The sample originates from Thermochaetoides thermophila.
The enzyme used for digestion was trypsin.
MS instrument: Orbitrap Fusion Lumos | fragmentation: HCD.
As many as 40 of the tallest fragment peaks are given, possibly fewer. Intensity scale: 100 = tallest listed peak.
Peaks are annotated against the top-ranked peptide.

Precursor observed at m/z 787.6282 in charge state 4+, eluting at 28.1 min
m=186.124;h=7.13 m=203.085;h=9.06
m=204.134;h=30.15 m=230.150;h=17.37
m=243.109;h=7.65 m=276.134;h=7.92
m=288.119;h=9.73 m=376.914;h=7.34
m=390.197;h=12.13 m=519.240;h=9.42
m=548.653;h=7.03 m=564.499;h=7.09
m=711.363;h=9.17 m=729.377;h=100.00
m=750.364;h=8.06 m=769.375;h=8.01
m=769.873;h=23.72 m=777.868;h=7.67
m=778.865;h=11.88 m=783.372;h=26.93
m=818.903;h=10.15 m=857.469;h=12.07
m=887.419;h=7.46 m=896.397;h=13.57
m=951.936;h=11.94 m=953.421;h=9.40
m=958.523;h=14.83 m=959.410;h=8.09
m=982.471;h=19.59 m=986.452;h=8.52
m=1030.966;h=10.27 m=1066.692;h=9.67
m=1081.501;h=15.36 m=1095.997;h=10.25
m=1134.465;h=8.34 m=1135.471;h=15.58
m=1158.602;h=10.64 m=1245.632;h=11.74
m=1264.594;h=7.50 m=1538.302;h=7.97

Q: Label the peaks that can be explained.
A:
y2	204.134
y4	390.197
y5	519.240
y7	729.377
y8	857.469
y9	958.523
y11	1158.602
y12	1245.632
y14^2+	769.375
y15^2+	818.903
y27^3+	982.471
y28^4+	769.873
b2	203.085
b8	896.397
b9	953.421
b10	1081.501
b16^2+	887.419
b17^2+	951.936
b19^2+	1030.966
y2-H2O	186.124
y7-H2O	711.363
b18-H2O^2+	986.452
a3	276.134
precursor-NH3^4+	783.372
int. KT	230.150
int. NQ	243.109
int. ESA	288.119

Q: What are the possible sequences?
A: AMTDSRAYGKTSNQVYESAETKPLEGEGK (99%)